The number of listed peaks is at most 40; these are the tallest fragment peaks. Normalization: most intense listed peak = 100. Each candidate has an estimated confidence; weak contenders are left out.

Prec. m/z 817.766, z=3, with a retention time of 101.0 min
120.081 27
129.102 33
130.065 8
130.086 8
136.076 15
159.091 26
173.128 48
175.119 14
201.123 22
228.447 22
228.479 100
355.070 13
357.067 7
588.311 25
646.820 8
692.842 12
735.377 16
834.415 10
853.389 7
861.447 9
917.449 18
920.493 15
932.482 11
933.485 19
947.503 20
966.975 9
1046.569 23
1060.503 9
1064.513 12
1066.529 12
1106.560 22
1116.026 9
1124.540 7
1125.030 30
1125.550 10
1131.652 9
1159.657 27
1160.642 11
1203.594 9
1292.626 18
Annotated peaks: 175.12 y1; 588.31 y6; 735.38 y7; 920.49 y9; 1106.56 y11; 1292.63 y12; 646.82 y12++; 834.42 b6; 947.50 b7; 1046.57 b8; 1159.66 b9; 932.48 b15++; 1131.65 a9; 120.08 immonium F; 136.08 immonium Y; 159.09 immonium W
Match: [Acetyl]-MDRYLLLVIWGEGKFPSAASR, strong
Modified residues: acetylation on the N-terminus | Molecular formula: C113H175N29O30S | Calculated mass: 2450.2780 Da | Intensity explained: 39% | Cleavages seen: 9 of 20 | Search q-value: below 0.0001 | Protein match: Mdm2-binding protein (MTBP, Q96DY7) | Protein positions: 1-21 | Protein's organism: Homo sapiens | Order taken from the database: M1-L6, G11-E12, G13-K14, P16-S20

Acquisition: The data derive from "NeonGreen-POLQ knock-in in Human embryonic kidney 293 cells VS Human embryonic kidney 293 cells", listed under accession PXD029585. Source organism: Homo sapiens. The sample: strain: HEK-293T; material: nuclear extract; extract: mNeonGreen-Trap immunoprecipitation. Digested with trypsin. Precursors were fragmented using HCD; instrument: Orbitrap Exploris 480.